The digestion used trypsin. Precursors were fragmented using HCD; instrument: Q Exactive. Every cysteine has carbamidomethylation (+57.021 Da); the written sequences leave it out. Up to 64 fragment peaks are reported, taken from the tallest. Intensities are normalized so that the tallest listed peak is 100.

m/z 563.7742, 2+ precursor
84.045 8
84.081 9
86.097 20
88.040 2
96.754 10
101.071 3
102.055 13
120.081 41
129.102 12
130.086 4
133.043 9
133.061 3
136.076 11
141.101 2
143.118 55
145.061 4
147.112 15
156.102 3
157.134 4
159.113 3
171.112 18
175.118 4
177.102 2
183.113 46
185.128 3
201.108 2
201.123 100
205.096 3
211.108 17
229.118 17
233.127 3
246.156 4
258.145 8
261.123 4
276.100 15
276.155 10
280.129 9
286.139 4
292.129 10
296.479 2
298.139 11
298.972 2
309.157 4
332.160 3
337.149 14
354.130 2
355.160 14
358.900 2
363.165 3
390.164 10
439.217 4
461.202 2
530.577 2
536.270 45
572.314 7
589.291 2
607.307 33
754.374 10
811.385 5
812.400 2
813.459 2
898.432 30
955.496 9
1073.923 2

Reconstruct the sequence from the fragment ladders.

The precursor at m/z 563.7742, charge 2+, has a neutral mass of 1125.534 Da.

The y ions, taken from the C-terminus, build up from water plus a proton (19.018):
y1 147.112: +128.094 = K
y2 276.155: +129.043 = E
y3 439.217: +163.062 = Y
y4 536.270: +97.053 = P
y5 607.307: +71.037 = A
y6 754.374: +147.067 = F
y8 898.432: +144.058 = a gap (could be G + S, in either order)
Remainder from the last y ion to MH+: 228.11 = a gap (could be D + L/I, or E + V, or M + P, in either order)

Partial sequence: {228.11}{144.058}FAPYEK.

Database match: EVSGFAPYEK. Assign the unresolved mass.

- EV: calculated 228.111, observed 228.11
- SG: calculated 144.053, observed 144.058
Its calculated mass is 1125.534 Da, and the precursor gives 1125.534.

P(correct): 99%
Marked peaks:
- y1+, 147.112
- y2+, 276.155
- y3+, 439.217
- y4+, 536.270
- y5+, 607.307
- y6+, 754.374
- y8+, 898.432
- b2+, 229.118
- y1-H2O+, 129.102
- y1-NH3+, 130.086
- y2-H2O+, 258.145
- y5-H2O+, 589.291
- b2-H2O+, 211.108
- b3-H2O+, 298.139
- b4-H2O+, 355.160
- a1+, 102.055
- a2+, 201.123
- SG internal, 145.061
- GF-CO internal, 177.102
- GF internal, 205.096
- PY-CO internal, 233.127
- PY internal, 261.123
- SGF internal, 292.129
- APY internal, 332.160
- SGFA internal, 363.165
- PYE internal, 390.164
- APYE internal, 461.202
- immonium E-H2O, 84.045
- immonium K-NH3, 84.081
- immonium F, 120.081
- immonium Y, 136.076